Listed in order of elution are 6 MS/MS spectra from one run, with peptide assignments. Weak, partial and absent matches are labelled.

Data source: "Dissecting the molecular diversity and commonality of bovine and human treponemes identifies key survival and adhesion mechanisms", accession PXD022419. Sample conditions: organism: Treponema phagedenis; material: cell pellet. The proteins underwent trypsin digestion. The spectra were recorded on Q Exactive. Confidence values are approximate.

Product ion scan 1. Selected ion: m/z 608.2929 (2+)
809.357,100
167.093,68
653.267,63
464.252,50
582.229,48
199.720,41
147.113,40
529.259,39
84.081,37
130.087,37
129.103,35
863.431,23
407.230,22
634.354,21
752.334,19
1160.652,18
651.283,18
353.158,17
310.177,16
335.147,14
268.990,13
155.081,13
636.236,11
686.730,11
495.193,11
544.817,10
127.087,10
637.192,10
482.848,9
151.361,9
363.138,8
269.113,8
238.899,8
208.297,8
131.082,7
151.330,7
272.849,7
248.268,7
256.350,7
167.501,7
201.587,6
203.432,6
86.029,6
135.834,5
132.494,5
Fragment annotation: imm. K-NH3 = 84.08, internal GP-CO = 127.09, y1-H2O = 129.10, y1-NH3 = 130.09, a2 = 131.08, y1 = 147.11, internal GP = 155.08, y2 = 310.18, b3-H2O = 335.15, b3 = 353.16, y3 = 407.23, y4 = 464.25, internal AH[Carbamidomethyl]ND = 495.19, y9++ = 529.26, b5 = 582.23, y6 = 634.35, b6-NH3 = 636.24, b6 = 653.27, b7 = 752.33, b8 = 809.36, y8 = 863.43
Matches:
  SAH[Carbamidomethyl]NDAVGPYK (fair)

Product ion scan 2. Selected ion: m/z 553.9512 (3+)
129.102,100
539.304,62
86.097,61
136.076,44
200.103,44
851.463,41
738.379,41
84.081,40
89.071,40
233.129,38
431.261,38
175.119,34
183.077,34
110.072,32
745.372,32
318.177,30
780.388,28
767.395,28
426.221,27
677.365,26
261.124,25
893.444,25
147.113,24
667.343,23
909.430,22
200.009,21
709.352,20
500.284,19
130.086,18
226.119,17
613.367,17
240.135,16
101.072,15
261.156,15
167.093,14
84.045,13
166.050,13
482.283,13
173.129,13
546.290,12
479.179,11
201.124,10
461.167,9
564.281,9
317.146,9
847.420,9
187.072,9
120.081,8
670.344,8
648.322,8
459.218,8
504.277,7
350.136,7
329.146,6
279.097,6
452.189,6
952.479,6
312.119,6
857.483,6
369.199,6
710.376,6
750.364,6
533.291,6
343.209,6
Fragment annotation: imm. E-H2O = 84.05, imm. L/I = 86.10, imm. Q = 101.07, imm. H = 110.07, a2 = 173.13, y1 = 175.12, b2 = 201.12, y2 = 369.20, y3 = 426.22, internal HEAN = 452.19, y4 = 539.30, y5 = 670.34, y6-NH3 = 750.36, y6 = 767.40, b8 = 893.44, y8 = 952.48
Matches:
  VTQLHEANPMLGH[Carbamidomethyl]R (good)
Matched intensity: 26%; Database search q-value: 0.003

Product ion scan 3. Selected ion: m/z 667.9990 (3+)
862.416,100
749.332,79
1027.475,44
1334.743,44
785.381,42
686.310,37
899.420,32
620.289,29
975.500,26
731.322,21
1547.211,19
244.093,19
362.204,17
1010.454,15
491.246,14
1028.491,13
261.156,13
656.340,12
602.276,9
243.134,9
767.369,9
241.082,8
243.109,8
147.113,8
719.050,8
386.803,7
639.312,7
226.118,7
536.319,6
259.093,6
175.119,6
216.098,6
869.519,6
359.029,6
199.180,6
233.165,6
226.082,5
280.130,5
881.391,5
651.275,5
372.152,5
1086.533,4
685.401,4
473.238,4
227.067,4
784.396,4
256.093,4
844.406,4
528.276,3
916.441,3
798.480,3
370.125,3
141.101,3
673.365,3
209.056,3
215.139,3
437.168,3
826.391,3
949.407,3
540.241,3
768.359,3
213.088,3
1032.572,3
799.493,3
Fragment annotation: y1 = 147.11, internal IE-CO = 215.14, a2 = 216.10, b2-H2O = 226.08, b2-NH3 = 227.07, internal EE-H2O = 241.08, internal NQ = 243.11, internal IE = 243.13, b2 = 244.09, internal EE = 259.09, y2 = 261.16, y3 = 362.20, b3 = 372.15, y4-H2O = 473.24, y4 = 491.25, internal K[Carbamidomethyl]EVN = 528.28, b4-NH3 = 540.24, y5-H2O = 602.28, y5 = 620.29, b5 = 686.31, y6-H2O = 731.32, y6 = 749.33, b6-H2O = 767.37, b6-NH3 = 768.36, b6 = 785.38, y7-H2O = 844.41, y7 = 862.42, b7 = 899.42, y8 = 975.50, b8-NH3 = 1010.45, b8 = 1027.48, y9-NH3 = 1086.53
Matches:
  DQQK[Carbamidomethyl]EVNQLIEEETNK (fair)

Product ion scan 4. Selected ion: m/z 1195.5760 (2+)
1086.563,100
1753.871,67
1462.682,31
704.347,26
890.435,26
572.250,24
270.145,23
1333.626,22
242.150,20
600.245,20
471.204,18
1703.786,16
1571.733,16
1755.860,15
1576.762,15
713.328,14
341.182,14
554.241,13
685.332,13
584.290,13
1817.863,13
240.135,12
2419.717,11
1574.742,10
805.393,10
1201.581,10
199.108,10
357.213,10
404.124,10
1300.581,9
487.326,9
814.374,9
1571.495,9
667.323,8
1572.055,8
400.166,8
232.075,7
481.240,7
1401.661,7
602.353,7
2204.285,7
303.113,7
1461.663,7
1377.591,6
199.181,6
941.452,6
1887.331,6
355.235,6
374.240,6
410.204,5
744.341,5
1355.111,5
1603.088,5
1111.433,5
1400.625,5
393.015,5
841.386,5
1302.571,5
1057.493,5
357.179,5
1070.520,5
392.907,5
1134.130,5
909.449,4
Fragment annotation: b2 = 199.11, internal AC[Carbamidomethyl] = 232.08, internal PAA = 240.14, a3 = 242.15, b3 = 270.15, internal AAC[Carbamidomethyl] = 303.11, b4 = 341.18, internal QDI = 357.18, y3-NH3 = 357.21, y3 = 374.24, internal PAAC[Carbamidomethyl] = 400.17, internal C[Carbamidomethyl]QD = 404.12, internal PAAC[Carbamidomethyl]A = 471.20, y4 = 487.33, b6-H2O = 554.24, b6 = 572.25, internal PAAC[Carbamidomethyl]AI = 584.29, internal PVC[Carbamidomethyl]QD = 600.25, y5 = 602.35, b7-H2O = 667.32, b7 = 685.33, internal PVC[Carbamidomethyl]QDI = 713.33, b8 = 814.37, y7 = 890.44, b9-H2O = 909.45, y9 = 1086.56, y10 = 1201.58, b12 = 1302.57, y12 = 1461.66, y13 = 1574.74, y14 = 1703.79
Matches:
  TPAAC[Carbamidomethyl]AIELEMDPVC[Carbamidomethyl]QDIQVK via the M+2 peak (firm)
Matched intensity: 56%; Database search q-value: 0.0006

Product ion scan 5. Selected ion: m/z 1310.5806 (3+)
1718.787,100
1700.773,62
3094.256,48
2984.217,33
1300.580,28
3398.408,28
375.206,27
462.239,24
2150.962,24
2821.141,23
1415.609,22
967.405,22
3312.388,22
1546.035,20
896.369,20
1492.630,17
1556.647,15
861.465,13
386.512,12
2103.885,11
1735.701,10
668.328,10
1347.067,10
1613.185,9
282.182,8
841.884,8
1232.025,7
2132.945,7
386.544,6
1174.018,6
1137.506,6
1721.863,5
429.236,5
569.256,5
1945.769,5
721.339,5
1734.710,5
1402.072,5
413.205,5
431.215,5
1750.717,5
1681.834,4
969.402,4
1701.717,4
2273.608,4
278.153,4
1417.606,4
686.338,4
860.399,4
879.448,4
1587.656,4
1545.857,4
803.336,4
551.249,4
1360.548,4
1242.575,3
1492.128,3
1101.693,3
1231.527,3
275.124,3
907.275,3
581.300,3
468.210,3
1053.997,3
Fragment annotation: y2 = 278.15, b3-H2O = 282.18, y3 = 375.21, b4 = 429.24, internal SIET = 431.22, y4 = 462.24, b7-H2O = 686.34, y6 = 721.34, y21++ = 1232.03, y24-H2O++ = 1402.07, y25++ = 1492.63, y26++ = 1556.65, y27++ = 1613.19, y15-H2O = 1701.72, y30++ = 1750.72, y24 = 2821.14, y25 = 2984.22, y26-H2O = 3094.26, y28 = 3312.39
Matches:
  VSIETSSIQYENDDLM[Oxidation]RPDFGDDYGIAC[Carbamidomethyl]C[Carbamidomethyl]VSPMK via the M+1 peak (good)
Matched intensity: 34%; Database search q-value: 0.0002

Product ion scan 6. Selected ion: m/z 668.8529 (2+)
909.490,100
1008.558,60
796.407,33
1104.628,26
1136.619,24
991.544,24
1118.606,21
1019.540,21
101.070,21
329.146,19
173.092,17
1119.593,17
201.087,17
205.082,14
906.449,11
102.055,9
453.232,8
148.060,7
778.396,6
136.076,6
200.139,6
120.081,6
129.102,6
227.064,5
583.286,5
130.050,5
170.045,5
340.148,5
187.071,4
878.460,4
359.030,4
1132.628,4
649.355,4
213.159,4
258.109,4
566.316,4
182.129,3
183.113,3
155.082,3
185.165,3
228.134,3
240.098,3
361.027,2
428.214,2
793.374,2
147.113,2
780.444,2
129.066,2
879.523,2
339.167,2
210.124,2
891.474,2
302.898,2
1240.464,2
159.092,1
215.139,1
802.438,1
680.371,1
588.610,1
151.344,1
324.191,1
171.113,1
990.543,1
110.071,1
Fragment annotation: imm. Q = 101.07, imm. E = 102.06, y1-H2O = 130.05, y1 = 148.06, internal IG = 171.11, a2 = 173.09, internal VL-CO = 185.17, y2-H2O = 187.07, internal QV-CO = 200.14, b2 = 201.09, y2 = 205.08, internal VL = 213.16, internal TL = 215.14, internal QV = 228.13, internal EQ-H2O = 240.10, internal EQ = 258.11, b3 = 329.15, b4 = 428.21, y7-H2O = 778.40, b7 = 793.37, y7 = 796.41, a8 = 878.46, y8-H2O = 891.47, b8 = 906.45, y8 = 909.49, y9-H2O = 990.54, a9 = 991.54, y9 = 1008.56, b9 = 1019.54, a10 = 1104.63, y10-H2O = 1118.61, y10-NH3 = 1119.59, b10 = 1132.63, y10 = 1136.62
Matches:
  AEQVLETLLIGE, carrying a sodium ion in place of a proton (+21.982 Da) at an undetermined site (good)